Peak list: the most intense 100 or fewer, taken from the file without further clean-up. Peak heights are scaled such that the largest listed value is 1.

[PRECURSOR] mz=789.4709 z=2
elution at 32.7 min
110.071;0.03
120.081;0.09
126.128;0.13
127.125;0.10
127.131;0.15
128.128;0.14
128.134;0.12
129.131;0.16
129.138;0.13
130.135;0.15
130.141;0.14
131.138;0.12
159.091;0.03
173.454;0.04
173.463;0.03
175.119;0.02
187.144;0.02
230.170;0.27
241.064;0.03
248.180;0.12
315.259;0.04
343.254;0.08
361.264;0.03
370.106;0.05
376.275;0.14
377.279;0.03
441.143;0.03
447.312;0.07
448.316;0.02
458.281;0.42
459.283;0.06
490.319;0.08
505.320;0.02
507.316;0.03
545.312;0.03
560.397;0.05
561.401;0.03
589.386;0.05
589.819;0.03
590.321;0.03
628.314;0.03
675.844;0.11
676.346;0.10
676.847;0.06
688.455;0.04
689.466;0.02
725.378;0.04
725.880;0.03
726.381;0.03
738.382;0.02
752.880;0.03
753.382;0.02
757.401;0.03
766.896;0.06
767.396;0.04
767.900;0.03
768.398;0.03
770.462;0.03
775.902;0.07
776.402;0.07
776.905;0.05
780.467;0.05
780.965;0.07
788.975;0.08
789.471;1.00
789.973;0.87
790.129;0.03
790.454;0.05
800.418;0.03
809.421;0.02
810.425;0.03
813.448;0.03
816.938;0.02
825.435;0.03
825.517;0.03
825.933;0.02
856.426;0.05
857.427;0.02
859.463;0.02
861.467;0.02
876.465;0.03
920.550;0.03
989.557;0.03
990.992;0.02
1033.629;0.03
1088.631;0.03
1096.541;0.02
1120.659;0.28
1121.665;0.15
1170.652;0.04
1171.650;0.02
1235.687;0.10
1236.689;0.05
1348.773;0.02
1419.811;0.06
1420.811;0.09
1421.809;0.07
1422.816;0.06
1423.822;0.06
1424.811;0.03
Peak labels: y1 +K(tmt) = 376.275, y2 +N = 490.319, y3 +V = 589.386, y6 +MSL = 920.550, y7 +L = 1033.629, y8 +S = 1120.659, y9 +N(deam) = 1235.687, b1 +(tmt)-L = 343.254, b2 +N(deam) = 458.281, b3 +S = 545.312, b6 +LMS = 876.465, b7 +L = 989.557, b8 +V = 1088.631, a1 = 315.259, parent-H2O(2+) = 780.467, parent(2+) = 789.471, whole tag = 230.170, reporter = 126.128, reporter = 127.125, reporter = 127.131, reporter = 128.128, reporter = 128.134, reporter = 129.131, reporter = 129.138, reporter = 130.135, reporter = 130.141, reporter = 131.138, y1 isotope = 377.279, b2 isotope = 459.283, parent-H2O(2+) isotope = 780.965, parent(2+) isotope = 789.973, y8 isotope = 1121.665, y9 isotope = 1236.689
Candidate sequences:
* (tmt)-LN(deam)SLMSLVNK(tmt) [99%]
Theoretical neutral mass: 1576.9264 Da
Matched intensity: 66%
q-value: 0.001
Taxon: Homo sapiens
Order not shown by the fragments: M5-S6

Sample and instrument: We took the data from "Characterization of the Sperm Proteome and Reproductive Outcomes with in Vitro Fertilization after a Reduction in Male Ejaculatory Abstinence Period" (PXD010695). The analysed material came from Homo sapiens. The peptides result from digestion with trypsin. Instrument: Orbitrap Fusion, HCD.